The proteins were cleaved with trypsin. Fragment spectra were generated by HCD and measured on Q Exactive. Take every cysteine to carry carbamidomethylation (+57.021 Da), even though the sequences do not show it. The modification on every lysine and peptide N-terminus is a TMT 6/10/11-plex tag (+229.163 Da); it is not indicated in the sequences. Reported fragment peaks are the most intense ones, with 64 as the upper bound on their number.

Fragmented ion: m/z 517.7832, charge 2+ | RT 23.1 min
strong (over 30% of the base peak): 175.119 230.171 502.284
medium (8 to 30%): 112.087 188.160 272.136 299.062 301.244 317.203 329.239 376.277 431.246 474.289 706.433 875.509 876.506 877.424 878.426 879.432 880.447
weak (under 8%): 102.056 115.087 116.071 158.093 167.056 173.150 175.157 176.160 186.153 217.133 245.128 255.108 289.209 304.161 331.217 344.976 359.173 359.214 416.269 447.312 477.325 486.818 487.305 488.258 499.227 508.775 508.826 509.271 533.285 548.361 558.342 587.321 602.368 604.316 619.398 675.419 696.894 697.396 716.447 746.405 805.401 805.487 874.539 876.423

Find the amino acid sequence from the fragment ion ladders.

The precursor's neutral mass is 1033.552 Da, given m/z 517.7832 and charge 2+.

From the C-terminus, the y series, with water plus one proton (19.018) as its origin:
y1 175.119: +156.101 = R
y? 533.285: +358.166 = an open gap
y? 604.316: +71.031 = A
Delta (MH+ - last y): 430.24 = a mass that would fit N + S, after taking off the terminal +229.16

The b series goes from the N-terminus, and its starting value is a proton (1.007):
b1 317.203: +316.196 = S with the terminal +229.16
b2 431.246: +114.043 = N
b3 502.284: +71.038 = A
b5 746.405: +244.121 = a mass that would fit F + P, or L/I + M
From the last b ion to the whole peptide (MH+ - H2O): 270.14 = a mass that would fit N + R

Joining the ladders at b 746.405 and y 175.119: 114.04 = N

The steps fix SNA[244.121]NR, where a mass stands for residues that they leave open.

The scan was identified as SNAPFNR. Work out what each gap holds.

- PF: calculated 244.121, observed 244.121
The peptide's calculated mass is 1033.551 Da.

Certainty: fairly confident, 95%
Fragment assignments:
112.09,imm R-NH3
158.09,y1-NH3
175.12,y1
230.17,whole tag
272.14,y2-NH3
289.21,a1
317.20,b1
359.17,internal PFN
431.25,b2
474.29,a3
502.28,b3
508.78,precursor-H2O²⁺
509.27,precursor-NH3²⁺
533.29,y4
604.32,y5
746.41,b5